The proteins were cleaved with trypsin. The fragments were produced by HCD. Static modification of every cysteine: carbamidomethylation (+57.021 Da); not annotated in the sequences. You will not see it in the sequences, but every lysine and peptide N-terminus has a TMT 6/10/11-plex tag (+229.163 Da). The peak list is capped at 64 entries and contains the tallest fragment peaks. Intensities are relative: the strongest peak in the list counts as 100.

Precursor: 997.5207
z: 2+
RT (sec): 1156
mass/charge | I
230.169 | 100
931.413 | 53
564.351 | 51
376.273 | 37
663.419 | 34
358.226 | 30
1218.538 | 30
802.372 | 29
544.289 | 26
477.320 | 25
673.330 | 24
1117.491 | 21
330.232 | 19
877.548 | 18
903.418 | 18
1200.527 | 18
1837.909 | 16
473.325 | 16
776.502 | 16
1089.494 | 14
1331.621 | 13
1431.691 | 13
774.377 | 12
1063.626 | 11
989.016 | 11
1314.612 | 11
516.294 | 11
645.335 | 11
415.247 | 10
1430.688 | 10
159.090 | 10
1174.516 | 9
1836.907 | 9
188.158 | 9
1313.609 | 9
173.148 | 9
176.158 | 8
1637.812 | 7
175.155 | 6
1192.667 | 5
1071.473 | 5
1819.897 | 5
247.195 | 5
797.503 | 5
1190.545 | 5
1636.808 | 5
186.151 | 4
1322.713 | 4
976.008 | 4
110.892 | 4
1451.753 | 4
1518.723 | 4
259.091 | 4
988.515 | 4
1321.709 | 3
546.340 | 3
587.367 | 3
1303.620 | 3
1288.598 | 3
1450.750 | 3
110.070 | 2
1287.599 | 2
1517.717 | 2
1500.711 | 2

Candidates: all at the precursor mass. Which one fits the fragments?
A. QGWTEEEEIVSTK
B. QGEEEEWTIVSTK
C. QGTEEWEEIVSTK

Answer: B
b and y ions that find a matching peak: 13 for A, 22 for B and 16 for C.

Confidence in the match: near certain
Assignments: 159.090 is immonium W | 230.169 is tag ion | 259.091 is internal-EE | 330.232 is a1 | 358.226 is b1 | 376.273 is y1 | 415.247 is b2 | 477.320 is y2 | 516.294 is a3 | 544.289 is b3 | 546.340 is y3-H2O | 564.351 is y3 | 645.335 is a4 | 663.419 is y4 | 673.330 is b4 | 774.377 is a5 | 776.502 is y5 | 802.372 is b5 | 877.548 is y6 | 903.418 is a6 | 931.413 is b6 | 988.515 is p-H2O++ | 989.016 is p-NH3++ | 1063.626 is y7 | 1089.494 is a7 | 1117.491 is b7 | 1190.545 is a8 | 1192.667 is y8 | 1200.527 is b8-H2O | 1218.538 is b8 | 1303.620 is a9 | 1313.609 is b9-H2O | 1314.612 is b9-H2O isotope | 1321.709 is y9 | 1322.713 is y9 isotope | 1331.621 is b9 | 1430.688 is b10 | 1431.691 is b10 isotope | 1450.750 is y10 | 1451.753 is y10 isotope | 1517.717 is b11 | 1518.723 is b11 isotope | 1636.808 is y12 | 1637.812 is y12 isotope